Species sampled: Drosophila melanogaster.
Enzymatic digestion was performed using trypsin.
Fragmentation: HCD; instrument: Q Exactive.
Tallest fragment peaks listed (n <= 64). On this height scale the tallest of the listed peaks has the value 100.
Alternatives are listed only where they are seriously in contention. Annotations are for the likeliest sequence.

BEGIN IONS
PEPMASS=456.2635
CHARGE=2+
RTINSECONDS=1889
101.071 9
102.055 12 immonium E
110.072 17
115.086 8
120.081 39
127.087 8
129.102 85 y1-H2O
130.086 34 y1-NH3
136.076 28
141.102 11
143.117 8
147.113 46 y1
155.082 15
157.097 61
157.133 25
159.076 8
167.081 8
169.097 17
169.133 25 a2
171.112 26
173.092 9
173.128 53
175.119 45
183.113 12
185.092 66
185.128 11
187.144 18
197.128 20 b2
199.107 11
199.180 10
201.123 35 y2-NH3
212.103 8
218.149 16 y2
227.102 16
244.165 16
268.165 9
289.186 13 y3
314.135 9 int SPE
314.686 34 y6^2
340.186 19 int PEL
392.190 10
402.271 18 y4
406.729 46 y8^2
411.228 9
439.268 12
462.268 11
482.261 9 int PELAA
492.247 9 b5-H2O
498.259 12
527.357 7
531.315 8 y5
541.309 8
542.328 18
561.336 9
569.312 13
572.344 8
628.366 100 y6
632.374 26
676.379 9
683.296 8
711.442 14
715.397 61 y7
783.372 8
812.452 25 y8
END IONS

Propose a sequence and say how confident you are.
VPSPELAAK
Confidence: 99%

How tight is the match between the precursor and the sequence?
+0.1 ppm, based on a calculated m/z of 456.2635.

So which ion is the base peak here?
m/z 628.366 represents y6, namely the last 6 residues (PELAAK), charge 1+.

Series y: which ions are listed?
y1, y2, y3, y4, y5, y6, y7 and y8.